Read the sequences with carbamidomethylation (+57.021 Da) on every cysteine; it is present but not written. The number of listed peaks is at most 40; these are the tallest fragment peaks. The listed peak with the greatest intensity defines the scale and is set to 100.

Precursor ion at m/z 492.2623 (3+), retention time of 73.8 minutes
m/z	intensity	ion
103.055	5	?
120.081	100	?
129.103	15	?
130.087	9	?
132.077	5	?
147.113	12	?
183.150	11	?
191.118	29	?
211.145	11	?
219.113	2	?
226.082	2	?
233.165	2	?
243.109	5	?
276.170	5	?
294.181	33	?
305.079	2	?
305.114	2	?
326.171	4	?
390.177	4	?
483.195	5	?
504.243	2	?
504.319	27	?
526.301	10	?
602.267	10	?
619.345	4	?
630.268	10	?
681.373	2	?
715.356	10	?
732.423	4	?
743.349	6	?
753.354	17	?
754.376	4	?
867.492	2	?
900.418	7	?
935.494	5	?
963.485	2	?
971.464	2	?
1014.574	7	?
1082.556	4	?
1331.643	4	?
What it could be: no reliable match

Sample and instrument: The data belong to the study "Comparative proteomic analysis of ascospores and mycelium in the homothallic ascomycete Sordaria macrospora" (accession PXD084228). The sample was taken from Sordaria macrospora. Experimental condition: genotype: wild type; medium: SWG medium. The proteins were cleaved with trypsin. The instrument was Q Exactive HF, and the fragmentation method was HCD.